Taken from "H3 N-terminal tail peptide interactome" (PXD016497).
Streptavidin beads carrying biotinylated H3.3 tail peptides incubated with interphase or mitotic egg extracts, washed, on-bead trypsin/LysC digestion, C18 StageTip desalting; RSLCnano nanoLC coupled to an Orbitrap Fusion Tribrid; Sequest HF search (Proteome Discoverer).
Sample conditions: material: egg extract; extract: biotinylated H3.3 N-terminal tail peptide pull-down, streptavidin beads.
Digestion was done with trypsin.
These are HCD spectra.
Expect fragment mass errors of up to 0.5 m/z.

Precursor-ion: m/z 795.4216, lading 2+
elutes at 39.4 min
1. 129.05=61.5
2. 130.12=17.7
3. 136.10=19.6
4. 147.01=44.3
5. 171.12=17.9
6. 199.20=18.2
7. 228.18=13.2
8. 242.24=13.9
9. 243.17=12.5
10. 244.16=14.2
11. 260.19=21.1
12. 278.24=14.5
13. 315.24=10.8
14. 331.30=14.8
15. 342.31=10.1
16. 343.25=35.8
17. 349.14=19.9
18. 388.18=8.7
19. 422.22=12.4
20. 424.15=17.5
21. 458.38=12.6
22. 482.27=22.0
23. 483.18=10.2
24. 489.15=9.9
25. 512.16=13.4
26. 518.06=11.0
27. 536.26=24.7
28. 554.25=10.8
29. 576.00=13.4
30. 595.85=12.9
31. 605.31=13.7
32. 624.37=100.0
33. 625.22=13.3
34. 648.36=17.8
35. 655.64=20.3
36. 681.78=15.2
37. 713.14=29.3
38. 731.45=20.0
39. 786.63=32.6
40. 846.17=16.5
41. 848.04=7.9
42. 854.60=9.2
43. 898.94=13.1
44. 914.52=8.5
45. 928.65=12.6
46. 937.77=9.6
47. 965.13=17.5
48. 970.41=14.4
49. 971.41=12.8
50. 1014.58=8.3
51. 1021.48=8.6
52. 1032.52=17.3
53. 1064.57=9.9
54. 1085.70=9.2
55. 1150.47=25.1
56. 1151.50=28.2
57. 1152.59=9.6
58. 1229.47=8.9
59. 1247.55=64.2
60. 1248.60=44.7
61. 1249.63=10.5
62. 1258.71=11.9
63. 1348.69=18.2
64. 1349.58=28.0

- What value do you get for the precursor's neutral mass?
  Multiplying (m/z − 1.00728) by 2 gives a neutral mass of 1588.829 Da.

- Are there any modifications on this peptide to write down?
  No, there is none to report.

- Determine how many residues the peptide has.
  The peptide is 14 residues long.

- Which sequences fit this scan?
  KITPPDANQLYAMK
Match probability: 0.99

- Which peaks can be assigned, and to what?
  129.05 (y1-H2O) | 136.10 (immonium Y) | 147.01 (y1) | 242.24 (b2) | 260.19 (y2-H2O) | 278.24 (y2) | 315.24 (a3) | 343.25 (b3) | 349.14 (y3) | 422.22 (b4-H2O) | 512.16 (y4) | 576.00 (y10++) | 624.37 (y11++) | 731.45 (y13++) | 786.63 (prec-H2O++) | 1150.47 (y10) | 1247.55 (y11) | 1248.60 (y11 13C) | 1348.69 (y12)

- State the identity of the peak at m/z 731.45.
  What appears at m/z 731.45 is y13++, namely the last 13 residues (ITPPDANQLYAMK), charge 2+.